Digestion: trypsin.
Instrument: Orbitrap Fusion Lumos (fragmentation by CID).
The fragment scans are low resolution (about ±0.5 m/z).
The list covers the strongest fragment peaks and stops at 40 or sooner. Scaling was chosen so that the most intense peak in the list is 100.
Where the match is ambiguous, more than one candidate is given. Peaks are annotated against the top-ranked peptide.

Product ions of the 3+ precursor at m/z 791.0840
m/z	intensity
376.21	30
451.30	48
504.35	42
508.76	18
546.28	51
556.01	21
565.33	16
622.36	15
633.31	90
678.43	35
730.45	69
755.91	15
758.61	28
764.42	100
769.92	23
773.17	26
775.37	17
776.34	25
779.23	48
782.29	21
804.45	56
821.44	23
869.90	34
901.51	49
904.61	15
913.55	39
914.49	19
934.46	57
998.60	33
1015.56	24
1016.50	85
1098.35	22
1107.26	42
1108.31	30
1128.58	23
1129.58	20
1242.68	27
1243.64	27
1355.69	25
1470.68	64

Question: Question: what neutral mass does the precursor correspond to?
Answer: Take the m/z, subtract 1.00728, multiply what remains by 3, and you get 2370.230 Da.

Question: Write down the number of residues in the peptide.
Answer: Residues: 17.

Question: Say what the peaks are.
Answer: [(376.21, "y1 +K(tmt)"), (504.35, "y2 +Q"), (633.31, "y3 +E"), (764.42, "y4 +M"), (901.51, "y5 +H"), (451.30, "y5++"), (1016.50, "y6 +D"), (1129.58, "y7 +I"), (1243.64, "y8 +N"), (773.17, "y11++ +STL"), (821.44, "y12++ +P"), (913.55, "y14++ +PS"), (546.28, "b3 +(tmt)-SQT"), (730.45, "b5 +PS"), (1015.56, "b8 +PST"), (1128.58, "b9 +L"), (1242.68, "b10 +N"), (1355.69, "b11 +I"), (678.43, "b11++"), (1470.68, "b12 +D"), (804.45, "b13++ +H"), (869.90, "b14++ +M"), (934.46, "b15++ +E"), (998.60, "b16++ +Q"), (904.61, "y14-H2O++"), (556.01, "b9-H2O++"), (508.76, "y6++ or b8++")]

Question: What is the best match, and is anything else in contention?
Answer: (tmt)-SQTPSPSTLNIDHMEQK(tmt)
Match probability: 99%

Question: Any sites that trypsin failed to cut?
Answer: No missed sites.